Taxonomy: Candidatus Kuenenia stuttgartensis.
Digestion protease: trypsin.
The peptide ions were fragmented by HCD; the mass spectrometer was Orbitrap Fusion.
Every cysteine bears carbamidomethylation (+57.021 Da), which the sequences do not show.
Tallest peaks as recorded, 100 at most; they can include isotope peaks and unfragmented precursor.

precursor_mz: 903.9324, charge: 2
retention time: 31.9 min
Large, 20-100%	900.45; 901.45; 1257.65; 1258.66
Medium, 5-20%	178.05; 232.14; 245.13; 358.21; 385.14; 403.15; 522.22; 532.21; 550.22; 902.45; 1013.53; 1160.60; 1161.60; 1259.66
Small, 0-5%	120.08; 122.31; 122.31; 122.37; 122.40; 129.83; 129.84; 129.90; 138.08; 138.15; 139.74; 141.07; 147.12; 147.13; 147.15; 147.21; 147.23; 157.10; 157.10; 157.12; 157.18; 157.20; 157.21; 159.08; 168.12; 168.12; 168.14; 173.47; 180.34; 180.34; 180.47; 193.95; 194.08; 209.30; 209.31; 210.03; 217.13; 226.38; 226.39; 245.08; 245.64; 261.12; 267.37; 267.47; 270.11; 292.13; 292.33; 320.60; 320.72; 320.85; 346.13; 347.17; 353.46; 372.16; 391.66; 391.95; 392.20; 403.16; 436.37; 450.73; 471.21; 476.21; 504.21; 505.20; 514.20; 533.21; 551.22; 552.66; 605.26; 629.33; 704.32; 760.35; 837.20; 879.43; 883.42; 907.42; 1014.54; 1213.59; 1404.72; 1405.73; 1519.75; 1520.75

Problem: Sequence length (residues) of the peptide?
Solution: 16 residues in total.

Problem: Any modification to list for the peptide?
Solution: The answer is no.

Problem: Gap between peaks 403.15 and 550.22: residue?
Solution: Measured gap 147.07 versus residue mass 147.07: a match to phenylalanine (F).

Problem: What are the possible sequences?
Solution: GTEDFPFIPVVEEDGR [very strong, 99%]

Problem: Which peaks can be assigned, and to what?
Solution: 120.08 is F immonium; 141.07 is b2-H2O; 159.08 is b2; 217.13 is int. FP-CO; 232.14 is y2; 245.08 is int. ED; 245.13 is int. FP; 270.11 is b3-H2O; 346.13 is int. TED; 347.17 is y3; 358.21 is int. PFI; 385.14 is b4-H2O; 392.20 is int. FPF; 403.15 is b4; 450.73 is y8++; 476.21 is y4; 522.22 is a5; 532.21 is b5-H2O; 533.21 is b5-H2O isotope; 550.22 is b5; 551.22 is b5 isotope; 605.26 is y5; 629.33 is y11++; 704.32 is y6; 879.43 is a8; 883.42 is y8-NH3; 900.45 is y8; 901.45 is y8 isotope; 902.45 is y8 2nd isotope; 907.42 is b8; 1013.53 is y9; 1014.54 is y9 isotope; 1160.60 is y10; 1161.60 is y10 isotope; 1257.65 is y11; 1258.66 is y11 isotope; 1259.66 is y11 2nd isotope; 1404.72 is y12; 1405.73 is y12 isotope; 1519.75 is y13; 1520.75 is y13 isotope